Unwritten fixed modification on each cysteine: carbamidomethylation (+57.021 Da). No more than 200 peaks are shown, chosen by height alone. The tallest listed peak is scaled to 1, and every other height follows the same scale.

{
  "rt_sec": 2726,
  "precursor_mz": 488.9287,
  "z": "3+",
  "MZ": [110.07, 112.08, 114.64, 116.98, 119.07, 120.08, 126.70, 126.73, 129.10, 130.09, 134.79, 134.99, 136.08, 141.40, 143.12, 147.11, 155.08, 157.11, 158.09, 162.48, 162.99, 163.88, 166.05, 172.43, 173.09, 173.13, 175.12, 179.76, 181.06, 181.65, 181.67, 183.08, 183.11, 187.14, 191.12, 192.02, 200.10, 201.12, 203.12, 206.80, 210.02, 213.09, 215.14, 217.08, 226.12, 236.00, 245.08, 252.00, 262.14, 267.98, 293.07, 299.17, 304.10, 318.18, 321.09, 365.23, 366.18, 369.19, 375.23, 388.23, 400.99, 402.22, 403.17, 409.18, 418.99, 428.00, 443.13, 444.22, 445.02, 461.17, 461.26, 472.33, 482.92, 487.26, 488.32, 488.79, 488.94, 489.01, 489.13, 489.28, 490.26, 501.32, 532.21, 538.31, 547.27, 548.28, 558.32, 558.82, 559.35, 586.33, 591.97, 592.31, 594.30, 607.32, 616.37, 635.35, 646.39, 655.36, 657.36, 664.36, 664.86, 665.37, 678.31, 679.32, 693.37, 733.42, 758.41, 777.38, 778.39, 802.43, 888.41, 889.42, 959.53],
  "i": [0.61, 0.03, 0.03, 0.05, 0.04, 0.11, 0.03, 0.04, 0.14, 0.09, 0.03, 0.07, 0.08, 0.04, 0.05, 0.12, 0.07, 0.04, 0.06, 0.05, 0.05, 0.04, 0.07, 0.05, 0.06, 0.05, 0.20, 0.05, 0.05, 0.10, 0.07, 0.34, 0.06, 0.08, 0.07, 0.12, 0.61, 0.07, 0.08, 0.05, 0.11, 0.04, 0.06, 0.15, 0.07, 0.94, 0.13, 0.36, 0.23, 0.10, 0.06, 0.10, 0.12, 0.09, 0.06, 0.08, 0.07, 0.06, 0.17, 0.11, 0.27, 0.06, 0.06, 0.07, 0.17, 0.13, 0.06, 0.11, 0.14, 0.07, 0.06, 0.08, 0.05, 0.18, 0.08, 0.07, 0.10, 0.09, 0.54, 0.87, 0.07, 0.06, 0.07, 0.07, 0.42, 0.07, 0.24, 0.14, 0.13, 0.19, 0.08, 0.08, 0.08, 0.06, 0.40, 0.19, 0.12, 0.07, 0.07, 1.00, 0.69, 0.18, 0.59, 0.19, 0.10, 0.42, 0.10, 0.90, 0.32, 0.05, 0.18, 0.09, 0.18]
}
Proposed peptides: {"HPDRPAGVPYVTR": "99%"}
Modified residues: none | Chemical formula: C65H101N21O18 | Calculated monoisotopic mass: 1463.7633 Da | Precursor mass error: +0.6 ppm | Source protein: Pyruvate dehydrogenase E1 component (aceE, P9WIS9) | Residues: 814-826 | Stretches of unproven order: P2-D3, P5-G7, Y10-T12
Interpreted peaks:
175.12  y1
538.31  y4
635.35  y5
318.18  y5 2+
959.53  y9
558.32  y10 2+
664.36  y12 2+
366.18  b7 2+
157.11  y1-H2O
158.09  y1-NH3
607.32  y11-NH3 2+
655.36  y12-H2O 2+
482.92  precursor-H2O 3+
226.12  int PAG
369.19  int PDR
594.30  int PDRPAG
110.07  imm. H
136.08  imm. Y
558.82  y10 2+ 13C
664.86  y12 2+ 13C
665.37  y12 2+ 13C2

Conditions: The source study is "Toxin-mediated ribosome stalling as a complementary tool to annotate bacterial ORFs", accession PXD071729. Species of origin: Mycobacterium tuberculosis H37Rv. The sample was digested using trypsin. MS used: Orbitrap Eclipse.